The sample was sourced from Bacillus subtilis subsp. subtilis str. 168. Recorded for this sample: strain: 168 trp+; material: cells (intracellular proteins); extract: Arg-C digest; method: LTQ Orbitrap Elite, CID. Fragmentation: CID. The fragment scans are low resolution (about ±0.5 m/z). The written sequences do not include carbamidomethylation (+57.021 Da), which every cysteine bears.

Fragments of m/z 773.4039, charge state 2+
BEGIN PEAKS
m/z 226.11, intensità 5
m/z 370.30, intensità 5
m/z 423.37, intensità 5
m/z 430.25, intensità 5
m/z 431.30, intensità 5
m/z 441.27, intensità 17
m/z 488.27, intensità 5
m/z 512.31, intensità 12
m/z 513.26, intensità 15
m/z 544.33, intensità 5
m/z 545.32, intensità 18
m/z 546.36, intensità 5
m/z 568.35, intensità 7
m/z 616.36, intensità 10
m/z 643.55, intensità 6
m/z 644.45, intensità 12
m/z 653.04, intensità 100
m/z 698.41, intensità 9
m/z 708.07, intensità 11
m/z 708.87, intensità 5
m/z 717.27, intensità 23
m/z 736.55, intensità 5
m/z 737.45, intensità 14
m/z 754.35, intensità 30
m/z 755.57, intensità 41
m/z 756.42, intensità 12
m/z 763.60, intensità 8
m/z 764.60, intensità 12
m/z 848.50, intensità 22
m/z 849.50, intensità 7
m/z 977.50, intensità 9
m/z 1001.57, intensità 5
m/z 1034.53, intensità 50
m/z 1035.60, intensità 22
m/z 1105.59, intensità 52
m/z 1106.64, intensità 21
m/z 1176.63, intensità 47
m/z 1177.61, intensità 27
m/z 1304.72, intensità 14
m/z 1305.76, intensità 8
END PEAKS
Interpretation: LQKAAGEMTAEQLR
Confidence: near certain
Chemical formula: C64H112N20O22S; Calculated mass: 1544.7981 Da; Precursor error: -3.1 ppm; Bonds covered: 8 of 13; Species: Bacillus subtilis; Neutral mass: 1544.793 Da; Residues whose order the peaks leave open: L1-Q2, M8-T9, E11-R14
Marked peaks:
ion	m/z
b3	370.30
b4-18	423.37
b4	441.27
b5	512.31
y10-18^2+	544.33
y4	545.32
y4 iso1	546.36
y5	616.36
y12^2+	653.04
b7	698.41
y13-18^2+	708.07
y6 or y13^2+	717.27
prec-18^2+	764.60
y7	848.50
y7 iso1	849.50
y8	977.50
b10	1001.57
y9	1034.53
y9 iso1	1035.60
y10	1105.59
y10 iso1	1106.64
y11	1176.63
y11 iso1	1177.61
y12	1304.72
y12 iso1	1305.76